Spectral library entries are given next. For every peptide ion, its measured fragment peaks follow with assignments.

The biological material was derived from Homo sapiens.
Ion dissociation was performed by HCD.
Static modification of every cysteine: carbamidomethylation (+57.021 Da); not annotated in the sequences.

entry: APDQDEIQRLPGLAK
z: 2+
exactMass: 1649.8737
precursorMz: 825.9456
ions:
  101.071: 371  # immonium Q
  110.071: 220
  129.102: 999  # y1-H2O
  130.086: 565  # y1-NH3
  136.075: 409
  141.102: 610  # a2
  147.113: 758  # y1
  155.081: 359  # internal PG
  169.097: 414  # b2
  175.119: 221
  185.092: 190  # internal PD-CO
  200.139: 188  # y2-H2O
  213.087: 659  # internal PD
  218.150: 710  # y2
  223.107: 338
  266.113: 189  # b3-H2O
  268.165: 449  # internal LPG
  284.124: 258  # b3
  301.152: 176
  331.232: 178  # y3
  339.202: 312  # internal PGLA
  341.144: 366  # internal PDQ
  342.178: 189
  366.129: 207
  456.171: 348  # internal PDQD
  485.307: 951  # y5
  675.874: 194  # y12-NH3^2
  684.387: 193  # y12^2
  754.485: 375  # y7
  790.424: 330  # y14^2
  882.550: 424  # y8
  995.638: 357  # y9
  996.624: 189
  1053.493: 387  # b9
  1124.679: 417  # y10
  1138.583: 302  # a10
  1166.577: 271  # b10
  1239.703: 443  # y11
  1405.747: 178
  1482.799: 208  # y13
Estimated confidence: near certain